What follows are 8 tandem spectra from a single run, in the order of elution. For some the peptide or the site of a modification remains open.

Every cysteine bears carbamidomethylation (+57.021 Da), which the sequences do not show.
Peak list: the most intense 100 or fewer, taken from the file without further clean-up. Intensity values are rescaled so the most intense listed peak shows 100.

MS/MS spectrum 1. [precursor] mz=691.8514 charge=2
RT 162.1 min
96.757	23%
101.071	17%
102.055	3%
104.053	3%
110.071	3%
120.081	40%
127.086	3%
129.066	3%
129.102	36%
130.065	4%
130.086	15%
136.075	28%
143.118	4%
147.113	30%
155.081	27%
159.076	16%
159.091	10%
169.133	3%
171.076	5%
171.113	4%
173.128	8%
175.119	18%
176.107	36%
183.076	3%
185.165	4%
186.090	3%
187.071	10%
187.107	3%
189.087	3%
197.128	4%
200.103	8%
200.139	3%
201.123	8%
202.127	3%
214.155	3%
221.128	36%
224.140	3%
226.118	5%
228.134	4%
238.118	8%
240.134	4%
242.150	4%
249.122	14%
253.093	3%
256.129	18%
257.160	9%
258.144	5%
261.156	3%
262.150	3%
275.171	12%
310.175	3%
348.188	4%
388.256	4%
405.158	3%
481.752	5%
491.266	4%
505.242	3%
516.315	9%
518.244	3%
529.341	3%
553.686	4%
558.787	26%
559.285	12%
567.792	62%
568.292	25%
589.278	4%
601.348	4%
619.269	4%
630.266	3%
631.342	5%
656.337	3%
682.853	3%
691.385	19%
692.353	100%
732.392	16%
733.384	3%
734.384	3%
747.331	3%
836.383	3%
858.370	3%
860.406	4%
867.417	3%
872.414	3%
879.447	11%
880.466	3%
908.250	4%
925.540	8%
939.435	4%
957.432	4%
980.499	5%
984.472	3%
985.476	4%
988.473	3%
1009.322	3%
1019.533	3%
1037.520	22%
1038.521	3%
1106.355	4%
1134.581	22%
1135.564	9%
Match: FTPGTFTN(deam)QIQK - 0.98
PTMs: deamidation on N8 | Precursor mass error: +0.3 ppm | Bond coverage: 10 of 11 | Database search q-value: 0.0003
What each peak is: 101.071 = imm Q; 120.081 = imm F; 127.086 = internal-PG-CO; 129.102 = y1-H2O; 130.086 = y1-NH3; 147.113 = y1; 155.081 = internal-PG; 159.076 = internal-GT; 214.155 = internal-QI-CO; 221.128 = a2; 238.118 = internal-TPG-H2O; 242.150 = internal-QI; 249.122 = b2; 256.129 = internal-TPG; 257.160 = y2-H2O; 258.144 = y2-NH3; 275.171 = y2; 388.256 = y3; 481.752 = y8-H2O^2; 516.315 = y4; 558.787 = y10-H2O^2; 559.285 = y10-H2O^2 isotope; 567.792 = y10^2; 568.292 = y10^2 isotope; 619.269 = internal-PGTFTN(deam); 631.342 = y5; 682.853 = prec-H2O^2; 732.392 = y6; 879.447 = y7; 980.499 = y8; 1019.533 = y9-H2O; 1037.520 = y9; 1038.521 = y9 isotope; 1134.581 = y10

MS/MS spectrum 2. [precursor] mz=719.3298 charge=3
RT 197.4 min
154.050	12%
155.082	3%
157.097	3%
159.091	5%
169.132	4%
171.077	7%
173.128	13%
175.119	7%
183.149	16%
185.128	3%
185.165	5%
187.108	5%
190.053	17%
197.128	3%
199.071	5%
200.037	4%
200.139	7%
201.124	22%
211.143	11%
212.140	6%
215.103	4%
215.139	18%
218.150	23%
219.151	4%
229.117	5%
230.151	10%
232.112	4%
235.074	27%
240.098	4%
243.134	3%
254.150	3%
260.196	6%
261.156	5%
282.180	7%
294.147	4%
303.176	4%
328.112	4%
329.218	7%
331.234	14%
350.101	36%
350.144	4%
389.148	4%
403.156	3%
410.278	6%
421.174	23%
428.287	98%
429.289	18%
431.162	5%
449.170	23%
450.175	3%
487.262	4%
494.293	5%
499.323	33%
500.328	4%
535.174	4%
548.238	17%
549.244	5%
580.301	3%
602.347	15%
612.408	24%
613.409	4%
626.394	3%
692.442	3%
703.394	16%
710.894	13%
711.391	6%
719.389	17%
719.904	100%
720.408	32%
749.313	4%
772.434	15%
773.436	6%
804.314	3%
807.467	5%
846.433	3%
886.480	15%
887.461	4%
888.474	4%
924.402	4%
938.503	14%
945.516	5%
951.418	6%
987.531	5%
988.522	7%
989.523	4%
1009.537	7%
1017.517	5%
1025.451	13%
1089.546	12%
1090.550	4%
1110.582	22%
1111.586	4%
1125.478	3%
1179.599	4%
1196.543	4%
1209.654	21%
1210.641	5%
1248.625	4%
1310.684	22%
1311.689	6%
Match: SM(ox)DVVSNASCTTNCLAPLAK isolated at M+1 - 0.60; or SM(ox)DVVSN(deam)ASCTTNCLAPLAK - 0.15; or SM(ox)DVVSNASCTTN(deam)CLAPLAK - 0.05
What each peak is, assuming the first: 171.077 = b2-CH4SO; 183.149 = internal-PL-CO; 185.128 = internal-LA; 187.108 = internal-VS; 200.139 = y2-H2O; 201.124 = y2-NH3; 211.143 = internal-PL; 215.103 = internal-DV; 218.150 = y2; 219.151 = y2 isotope; 235.074 = b2; 282.180 = internal-LAP; 331.234 = y3; 350.101 = b3; 410.278 = y4-H2O; 421.174 = a4; 428.287 = y4; 429.289 = y4 isotope; 431.162 = b4-H2O; 449.170 = b4; 450.175 = b4 isotope; 499.323 = y5; 500.328 = y5 isotope; 548.238 = b5; 549.244 = b5 isotope; 612.408 = y6; 613.409 = y6 isotope; 749.313 = b7; 772.434 = y7; 773.436 = y7 isotope; 886.480 = y8; 987.531 = y9

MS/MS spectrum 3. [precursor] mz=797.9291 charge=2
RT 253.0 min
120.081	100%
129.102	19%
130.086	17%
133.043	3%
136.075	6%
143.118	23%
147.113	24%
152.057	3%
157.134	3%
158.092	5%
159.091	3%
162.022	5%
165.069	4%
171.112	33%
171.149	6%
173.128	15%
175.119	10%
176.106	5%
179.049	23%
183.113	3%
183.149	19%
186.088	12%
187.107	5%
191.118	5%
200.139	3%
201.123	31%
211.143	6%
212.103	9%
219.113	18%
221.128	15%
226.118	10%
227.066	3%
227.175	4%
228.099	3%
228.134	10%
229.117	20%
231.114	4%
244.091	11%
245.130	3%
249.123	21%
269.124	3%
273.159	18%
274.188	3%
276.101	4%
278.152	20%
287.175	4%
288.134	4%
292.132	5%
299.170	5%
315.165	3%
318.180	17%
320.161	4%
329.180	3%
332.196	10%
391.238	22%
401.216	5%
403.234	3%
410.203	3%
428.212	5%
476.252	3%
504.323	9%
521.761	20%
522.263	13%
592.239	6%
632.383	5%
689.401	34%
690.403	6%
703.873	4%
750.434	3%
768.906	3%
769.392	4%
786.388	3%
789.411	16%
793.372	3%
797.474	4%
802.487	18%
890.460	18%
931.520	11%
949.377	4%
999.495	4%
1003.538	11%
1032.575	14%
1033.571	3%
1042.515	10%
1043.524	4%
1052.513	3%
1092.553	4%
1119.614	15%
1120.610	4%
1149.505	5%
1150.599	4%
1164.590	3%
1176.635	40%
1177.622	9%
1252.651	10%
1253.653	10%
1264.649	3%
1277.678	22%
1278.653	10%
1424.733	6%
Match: VAFTGSTEVGKIIMAA - 0.99
PTMs: none | Precursor mass error: +0.0 ppm | Bond coverage: 8 of 15 | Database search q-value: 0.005
What each peak is: 120.081 = imm F; 143.118 = a2; 171.112 = b2; 292.132 = y3; 318.180 = b3; 320.161 = internal-AFT; 401.216 = b4-H2O; 476.252 = b5; 703.873 = y14-H2O^2; 789.411 = prec-NH3^2; 793.372 = b8; 802.487 = y8; 931.520 = y9; 1032.575 = y10; 1033.571 = y10 isotope; 1119.614 = y11; 1120.610 = y11 isotope; 1176.635 = y12; 1277.678 = y13; 1424.733 = y14

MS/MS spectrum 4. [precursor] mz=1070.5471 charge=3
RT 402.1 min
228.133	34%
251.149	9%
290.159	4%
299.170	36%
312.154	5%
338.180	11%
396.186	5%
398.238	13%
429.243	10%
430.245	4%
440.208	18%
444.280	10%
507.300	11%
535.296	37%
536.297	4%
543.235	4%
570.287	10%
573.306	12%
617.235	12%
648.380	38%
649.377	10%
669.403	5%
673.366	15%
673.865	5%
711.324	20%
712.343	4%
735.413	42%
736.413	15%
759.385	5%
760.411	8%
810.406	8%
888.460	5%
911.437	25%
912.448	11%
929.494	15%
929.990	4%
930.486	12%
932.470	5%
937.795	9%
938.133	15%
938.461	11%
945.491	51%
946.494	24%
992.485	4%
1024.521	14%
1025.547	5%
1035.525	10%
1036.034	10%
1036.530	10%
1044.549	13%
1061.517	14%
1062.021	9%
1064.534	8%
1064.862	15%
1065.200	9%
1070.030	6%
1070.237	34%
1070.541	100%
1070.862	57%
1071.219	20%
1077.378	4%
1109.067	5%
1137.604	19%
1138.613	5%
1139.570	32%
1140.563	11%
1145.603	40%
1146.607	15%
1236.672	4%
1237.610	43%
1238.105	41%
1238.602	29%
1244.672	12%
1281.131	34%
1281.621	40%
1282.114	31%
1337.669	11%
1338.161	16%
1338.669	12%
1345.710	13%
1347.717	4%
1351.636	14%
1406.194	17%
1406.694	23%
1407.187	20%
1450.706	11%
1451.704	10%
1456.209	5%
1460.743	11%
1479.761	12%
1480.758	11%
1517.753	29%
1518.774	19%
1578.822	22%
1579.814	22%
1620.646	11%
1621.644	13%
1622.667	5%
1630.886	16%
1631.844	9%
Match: NLAVHLSPCFPDVQLGDTVTVGQCRPLSK isolated at M+1 - 0.99
PTMs: only the fixed ones | Bond coverage: 20 of 28 | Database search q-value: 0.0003
What each peak is: 228.133 = b2; 251.149 = internal-HL; 299.170 = b3; 312.154 = internal-PDV; 338.180 = internal-HLS; 398.238 = b4; 440.208 = internal-PDVQ; 444.280 = y4; 507.300 = a5; 535.296 = b5; 536.297 = b5 isotope; 570.287 = b10^2; 573.306 = y10^2; 617.235 = internal-PCFPD; 648.380 = b6; 673.366 = y12^2; 673.865 = y12^2 isotope; 735.413 = b7; 736.413 = b7 isotope; 759.385 = y14^2; 760.411 = y6; 888.460 = y7; 929.494 = y17^2; 929.990 = y17^2 isotope; 945.491 = y8; 946.494 = y8 isotope; 992.485 = b9; 1035.525 = y19^2; 1036.034 = y19^2 isotope; 1036.530 = y19^2 2nd isotope; 1044.549 = y9; 1064.534 = prec-NH3^3; 1064.862 = prec-NH3^3 isotope; 1065.200 = prec-NH3^3 2nd isotope; 1109.067 = y20^2; 1139.570 = b10; 1140.563 = b10 isotope; 1145.603 = y10; 1146.607 = y10 isotope; 1237.610 = y22^2; 1238.105 = y22^2 isotope; 1238.602 = y22^2 2nd isotope; 1244.672 = y11; 1281.131 = y23^2; 1281.621 = y23^2 isotope; 1282.114 = y23^2 2nd isotope; 1337.669 = y24^2; 1338.161 = y24^2 isotope; 1338.669 = y24^2 2nd isotope; 1345.710 = y12; 1351.636 = b12; 1406.194 = y25^2; 1406.694 = y25^2 isotope; 1407.187 = y25^2 2nd isotope; 1450.706 = b13; 1451.704 = b13 isotope; 1460.743 = y13; 1517.753 = y14

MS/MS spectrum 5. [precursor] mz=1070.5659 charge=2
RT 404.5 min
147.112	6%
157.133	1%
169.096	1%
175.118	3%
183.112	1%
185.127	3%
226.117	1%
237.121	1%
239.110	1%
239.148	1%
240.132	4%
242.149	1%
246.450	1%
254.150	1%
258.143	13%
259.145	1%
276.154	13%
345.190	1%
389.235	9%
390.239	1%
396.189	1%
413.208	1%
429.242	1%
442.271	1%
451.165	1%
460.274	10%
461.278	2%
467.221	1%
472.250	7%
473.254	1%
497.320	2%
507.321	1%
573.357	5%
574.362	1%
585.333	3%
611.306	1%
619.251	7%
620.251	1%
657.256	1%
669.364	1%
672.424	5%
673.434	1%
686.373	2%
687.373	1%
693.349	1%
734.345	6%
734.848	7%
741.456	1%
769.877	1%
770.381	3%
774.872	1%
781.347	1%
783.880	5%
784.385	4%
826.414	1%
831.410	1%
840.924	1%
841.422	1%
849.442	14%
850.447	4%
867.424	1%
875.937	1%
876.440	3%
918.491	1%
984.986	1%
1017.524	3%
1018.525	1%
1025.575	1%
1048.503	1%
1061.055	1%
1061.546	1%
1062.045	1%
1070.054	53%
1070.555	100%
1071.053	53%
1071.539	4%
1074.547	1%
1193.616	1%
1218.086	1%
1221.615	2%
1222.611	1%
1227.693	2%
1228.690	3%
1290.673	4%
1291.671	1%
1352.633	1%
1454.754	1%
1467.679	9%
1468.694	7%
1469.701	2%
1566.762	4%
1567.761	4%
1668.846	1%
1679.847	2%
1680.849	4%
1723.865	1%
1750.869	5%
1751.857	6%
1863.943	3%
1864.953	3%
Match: VRTDITYPAGFMDVIAIEK isolated at M+1 - 0.99
PTMs: none | Bond coverage: 14 of 18 | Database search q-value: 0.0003
What each peak is: 147.112 = y1; 157.133 = internal-IA-CO; 169.096 = internal-PA; 185.127 = internal-IA; 226.117 = internal-PAG; 239.148 = b2-NH3; 258.143 = y2-H2O; 259.145 = y2-H2O isotope; 276.154 = y2; 389.235 = y3; 390.239 = y3 isotope; 451.165 = internal-GFMD; 460.274 = y4; 461.278 = y4 isotope; 472.250 = b4; 473.254 = b4 isotope; 573.357 = y5; 574.362 = y5 isotope; 585.333 = b5; 611.306 = b11^2; 619.251 = internal-PAGFMD; 620.251 = internal-PAGFMD isotope; 672.424 = y6; 686.373 = b6; 687.373 = b6 isotope; 734.345 = b13^2; 734.848 = b13^2 isotope; 774.872 = b14-H2O^2; 783.880 = b14^2; 784.385 = b14^2 isotope; 831.410 = b15-H2O^2; 849.442 = b7; 850.447 = b7 isotope; 867.424 = b16-NH3^2; 875.937 = b16^2; 876.440 = b16^2 isotope; 918.491 = y8; 1017.524 = b9; 1018.525 = b9 isotope; 1061.055 = prec-H2O^2; 1070.054 = prec^2; 1070.555 = prec^2 isotope; 1071.053 = prec^2 2nd isotope; 1074.547 = b10; 1193.616 = y11; 1221.615 = b11; 1222.611 = b11 isotope; 1290.673 = y12; 1291.671 = y12 isotope; 1467.679 = b13; 1468.694 = b13 isotope; 1469.701 = b13 2nd isotope; 1566.762 = b14; 1567.761 = b14 isotope; 1679.847 = b15; 1680.849 = b15 isotope; 1750.869 = b16; 1863.943 = b17; 1864.953 = b17 isotope

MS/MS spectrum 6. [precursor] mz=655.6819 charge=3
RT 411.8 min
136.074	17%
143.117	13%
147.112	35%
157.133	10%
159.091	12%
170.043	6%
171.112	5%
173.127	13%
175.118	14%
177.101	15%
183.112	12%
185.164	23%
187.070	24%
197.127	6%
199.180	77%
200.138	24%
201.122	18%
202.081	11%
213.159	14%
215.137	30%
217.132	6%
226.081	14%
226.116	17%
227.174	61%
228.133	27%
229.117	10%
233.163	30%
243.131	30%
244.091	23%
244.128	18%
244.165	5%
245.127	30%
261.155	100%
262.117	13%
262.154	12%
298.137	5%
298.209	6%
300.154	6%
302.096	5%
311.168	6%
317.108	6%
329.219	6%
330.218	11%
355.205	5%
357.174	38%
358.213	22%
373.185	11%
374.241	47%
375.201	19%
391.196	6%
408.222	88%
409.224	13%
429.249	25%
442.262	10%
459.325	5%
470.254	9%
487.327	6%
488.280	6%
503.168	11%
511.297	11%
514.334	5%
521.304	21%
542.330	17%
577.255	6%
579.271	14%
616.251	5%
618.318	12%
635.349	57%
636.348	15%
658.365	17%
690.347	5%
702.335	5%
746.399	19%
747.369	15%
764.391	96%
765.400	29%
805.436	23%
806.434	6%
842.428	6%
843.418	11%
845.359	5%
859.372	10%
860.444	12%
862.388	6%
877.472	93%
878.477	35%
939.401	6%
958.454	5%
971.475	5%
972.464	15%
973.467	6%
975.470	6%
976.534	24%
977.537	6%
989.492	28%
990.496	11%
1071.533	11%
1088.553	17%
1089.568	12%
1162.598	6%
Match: LKDIENFDAIFFGVHAK isolated at M+1 - 0.80
What each peak is: 147.112 = y1; 200.138 = y2-H2O; 201.122 = y2-NH3; 329.219 = a3; 355.205 = y3; 511.297 = y5; 658.365 = y6; 747.369 = b13-NH3^2; 805.436 = y7; 806.434 = y7 isotope; 842.428 = b7-H2O; 843.418 = b7-NH3; 860.444 = b7; 958.454 = b8-NH3; 975.470 = b8

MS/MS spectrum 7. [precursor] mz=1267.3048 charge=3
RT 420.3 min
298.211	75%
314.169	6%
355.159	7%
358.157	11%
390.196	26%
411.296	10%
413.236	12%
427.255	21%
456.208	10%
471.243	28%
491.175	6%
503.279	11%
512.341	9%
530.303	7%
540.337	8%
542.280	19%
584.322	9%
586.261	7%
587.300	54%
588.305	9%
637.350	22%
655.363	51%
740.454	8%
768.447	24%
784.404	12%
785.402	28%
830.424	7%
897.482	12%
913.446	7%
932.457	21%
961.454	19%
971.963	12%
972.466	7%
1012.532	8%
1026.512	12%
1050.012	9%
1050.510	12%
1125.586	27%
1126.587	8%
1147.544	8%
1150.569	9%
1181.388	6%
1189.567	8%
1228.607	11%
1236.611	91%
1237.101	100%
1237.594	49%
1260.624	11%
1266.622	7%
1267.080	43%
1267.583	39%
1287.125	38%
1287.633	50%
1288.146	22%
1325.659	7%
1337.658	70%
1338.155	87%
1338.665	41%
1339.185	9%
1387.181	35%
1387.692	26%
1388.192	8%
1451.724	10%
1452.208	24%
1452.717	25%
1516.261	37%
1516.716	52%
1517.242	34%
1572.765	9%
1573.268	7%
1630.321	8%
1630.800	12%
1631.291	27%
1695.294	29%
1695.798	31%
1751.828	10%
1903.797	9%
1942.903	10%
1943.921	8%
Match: ALLLEDIEEVTTPLYRPPEMIDLWSNQEINEK isolated at M+1 - 0.99
PTMs: none | Bond coverage: 17 of 31 | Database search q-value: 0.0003
What each peak is: 298.211 = b3; 358.157 = internal-LED; 390.196 = y3; 411.296 = b4; 413.236 = internal-TTPL; 471.243 = internal-LLED; 503.279 = y4; 512.341 = a5; 530.303 = internal-PLYR; 540.337 = b5; 637.350 = b6-H2O; 655.363 = b6; 740.454 = a7; 768.447 = b7; 897.482 = b8; 961.454 = y8; 971.963 = y16^2; 972.466 = y16^2 isotope; 1026.512 = b9; 1050.012 = y17^2; 1050.510 = y17^2 isotope; 1125.586 = b10; 1126.587 = b10 isotope; 1147.544 = y9; 1236.611 = y20^2; 1260.624 = y10; 1287.125 = y21^2; 1287.633 = y21^2 isotope; 1337.658 = y22^2; 1338.155 = y22^2 isotope; 1338.665 = y22^2 2nd isotope; 1387.181 = y23^2; 1387.692 = y23^2 isotope; 1388.192 = y23^2 2nd isotope; 1451.724 = y24^2; 1516.261 = y25^2; 1572.765 = y26^2; 1573.268 = y26^2 isotope; 1942.903 = y16; 1943.921 = y16 isotope

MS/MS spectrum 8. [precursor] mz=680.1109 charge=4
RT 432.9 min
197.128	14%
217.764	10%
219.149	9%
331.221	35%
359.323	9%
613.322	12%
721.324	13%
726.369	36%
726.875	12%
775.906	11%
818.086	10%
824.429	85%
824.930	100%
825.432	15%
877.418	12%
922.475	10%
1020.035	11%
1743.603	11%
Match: QLLEELTELPVMVELASDFLDRR isolated at M+1 - 0.60
What each peak is: 197.128 = internal-PV; 331.221 = y2; 613.322 = b5; 726.369 = y12^2; 726.875 = y12^2 isotope; 775.906 = y13^2; 824.429 = y14^2; 824.930 = y14^2 isotope; 825.432 = y14^2 2nd isotope

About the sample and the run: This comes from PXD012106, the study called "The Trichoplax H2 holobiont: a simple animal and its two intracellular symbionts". Source species: Trichoplax sp. H2. Proteolysis: trypsin. MS2 spectra: HCD, acquired on Q Exactive.